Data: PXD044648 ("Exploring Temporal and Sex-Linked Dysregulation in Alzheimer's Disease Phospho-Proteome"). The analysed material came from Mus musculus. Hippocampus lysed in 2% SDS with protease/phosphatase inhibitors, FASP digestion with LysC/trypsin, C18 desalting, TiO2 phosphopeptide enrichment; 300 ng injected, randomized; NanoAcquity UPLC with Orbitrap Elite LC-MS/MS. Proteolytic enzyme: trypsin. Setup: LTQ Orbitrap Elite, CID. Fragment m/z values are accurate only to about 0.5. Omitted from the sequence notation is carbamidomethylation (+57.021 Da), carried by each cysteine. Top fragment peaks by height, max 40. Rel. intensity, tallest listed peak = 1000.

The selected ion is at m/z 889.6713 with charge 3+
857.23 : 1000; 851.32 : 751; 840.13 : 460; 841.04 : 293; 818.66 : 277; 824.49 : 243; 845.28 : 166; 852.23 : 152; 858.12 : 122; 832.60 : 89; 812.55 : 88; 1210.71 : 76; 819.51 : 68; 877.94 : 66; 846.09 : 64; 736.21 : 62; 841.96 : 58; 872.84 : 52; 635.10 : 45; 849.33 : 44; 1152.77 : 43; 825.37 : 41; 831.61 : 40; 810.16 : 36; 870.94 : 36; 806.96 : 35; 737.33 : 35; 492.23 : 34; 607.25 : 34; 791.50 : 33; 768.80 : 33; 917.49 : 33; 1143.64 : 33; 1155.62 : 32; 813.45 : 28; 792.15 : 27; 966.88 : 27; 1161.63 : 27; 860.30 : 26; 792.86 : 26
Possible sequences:
  KNDGVKES[Phospho]SES[Phospho]TNT[Phospho]TIEDEDTK [speculative, 10%]
  KNDGVKES[Phospho]S[Phospho]ESTNT[Phospho]TIEDEDTK [speculative, 10%]
  KNDGVKESS[Phospho]ES[Phospho]TNT[Phospho]TIEDEDTK [speculative, 10%]
  KNDGVKESSES[Phospho]T[Phospho]NT[Phospho]TIEDEDTK [speculative, 5%]
The site of the modification is ambiguous.
Fragment annotation (first sequence): y4 at 492.23; y5 at 607.25; y6 at 736.21; y6 isotope at 737.33; b13^2 at 768.80; b14-H3PO4^2 at 810.16; y7 at 849.33; prec-H3PO4^3 at 857.23; b16-H3PO4^2 at 917.49; y19^2 at 1155.62; b20-H3PO4^2 at 1161.63; b20^2 at 1210.71